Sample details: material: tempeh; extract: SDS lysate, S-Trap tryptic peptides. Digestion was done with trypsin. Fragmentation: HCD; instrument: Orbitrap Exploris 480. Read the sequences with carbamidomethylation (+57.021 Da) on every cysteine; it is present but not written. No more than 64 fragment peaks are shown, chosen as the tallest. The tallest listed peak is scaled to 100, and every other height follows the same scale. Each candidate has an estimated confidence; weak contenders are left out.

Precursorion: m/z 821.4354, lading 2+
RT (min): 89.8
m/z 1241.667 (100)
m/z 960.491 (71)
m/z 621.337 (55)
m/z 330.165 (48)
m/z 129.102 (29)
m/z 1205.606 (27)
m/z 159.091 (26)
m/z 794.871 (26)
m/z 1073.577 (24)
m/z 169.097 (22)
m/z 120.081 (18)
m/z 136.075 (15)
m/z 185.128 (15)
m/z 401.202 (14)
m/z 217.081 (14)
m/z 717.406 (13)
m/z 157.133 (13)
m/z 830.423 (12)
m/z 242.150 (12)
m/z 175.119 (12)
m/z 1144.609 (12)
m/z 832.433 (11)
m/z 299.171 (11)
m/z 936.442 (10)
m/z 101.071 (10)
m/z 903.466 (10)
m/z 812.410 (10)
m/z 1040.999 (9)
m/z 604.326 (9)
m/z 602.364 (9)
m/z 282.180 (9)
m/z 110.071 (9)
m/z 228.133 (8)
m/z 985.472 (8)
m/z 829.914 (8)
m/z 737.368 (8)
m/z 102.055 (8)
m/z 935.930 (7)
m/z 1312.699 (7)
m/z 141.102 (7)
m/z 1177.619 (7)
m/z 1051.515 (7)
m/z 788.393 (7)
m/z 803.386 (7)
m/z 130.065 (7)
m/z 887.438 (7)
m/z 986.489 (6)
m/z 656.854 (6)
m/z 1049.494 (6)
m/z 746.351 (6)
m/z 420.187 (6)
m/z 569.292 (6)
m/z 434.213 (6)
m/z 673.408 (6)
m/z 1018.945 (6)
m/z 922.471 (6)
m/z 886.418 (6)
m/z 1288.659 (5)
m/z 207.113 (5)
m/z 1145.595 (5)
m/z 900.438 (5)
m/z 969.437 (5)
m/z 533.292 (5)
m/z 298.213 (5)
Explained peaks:
y1 175.119
y3 434.213
y5 604.326
y6 717.406
y7 832.433
y8 903.466
y9 960.491
y10 1073.577
y11 1144.609
y12 1241.667
y12(2+) 621.337
y13 1312.699
y13(2+) 656.854
b2 217.081
b3 330.165
b4 401.202
b6 569.292
int(AP-CO) 141.102
int(LA-CO) 157.133
int(AP) 169.097
int(LA) 185.128
int(AIG) 242.150
int(LAP) 282.180
imm(Q) 101.071
Peptide candidates: {"TDLAPAIGADLAVMQR": 0.99}
PTMs: none
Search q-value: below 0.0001
Measured neutral mass: 1640.856 Da
Order not shown by the fragments: T1-D2, A12-V13, M14-Q15